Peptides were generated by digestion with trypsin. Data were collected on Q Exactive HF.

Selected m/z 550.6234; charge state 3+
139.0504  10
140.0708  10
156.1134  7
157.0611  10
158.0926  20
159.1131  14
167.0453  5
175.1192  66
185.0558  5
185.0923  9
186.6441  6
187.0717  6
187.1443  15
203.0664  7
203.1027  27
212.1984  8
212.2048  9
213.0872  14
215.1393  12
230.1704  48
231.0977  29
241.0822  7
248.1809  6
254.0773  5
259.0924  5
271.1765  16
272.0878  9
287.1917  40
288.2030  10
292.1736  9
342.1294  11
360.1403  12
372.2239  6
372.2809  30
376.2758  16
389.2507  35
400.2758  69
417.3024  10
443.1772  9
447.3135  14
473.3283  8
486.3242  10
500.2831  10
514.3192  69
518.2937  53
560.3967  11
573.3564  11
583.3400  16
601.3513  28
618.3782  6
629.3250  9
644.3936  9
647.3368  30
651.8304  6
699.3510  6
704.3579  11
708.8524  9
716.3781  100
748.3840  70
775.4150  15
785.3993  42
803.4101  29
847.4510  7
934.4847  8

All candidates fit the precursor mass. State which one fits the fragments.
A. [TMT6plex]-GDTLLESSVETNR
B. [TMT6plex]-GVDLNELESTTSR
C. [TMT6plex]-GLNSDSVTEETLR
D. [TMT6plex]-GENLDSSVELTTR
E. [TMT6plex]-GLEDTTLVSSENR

Candidate C.

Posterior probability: 99%
Assigned peaks: 158.09: y1-NH3 | 175.12: y1 | 185.06: SD-H2O internal | 187.14: TL-CO internal | 203.07: SD internal | 203.10: TE-CO internal | 213.09: TE-H2O internal | 215.14: TL internal | 230.17: whole tag | 231.10: TE internal | 241.08: EE-H2O internal | 259.09: EE internal | 271.18: y2-NH3 | 287.19: b1 | 288.20: y2 | 342.13: TEE-H2O internal | 360.14: TEE internal | 372.22: y3-NH3 | 372.28: a2 | 389.25: y3 | 400.28: b2 | 486.32: a3 | 500.28: y4-H2O | 514.32: b3 | 518.29: y4 | 573.36: a4 | 583.34: b4-H2O | 601.35: b4 | 629.33: y5-H2O | 647.34: y5 | 699.35: b5-NH3 | 716.38: b5 | 748.38: y6 | 775.42: a6 | 785.40: b6-H2O | 803.41: b6 | 847.45: y7 | 934.48: y8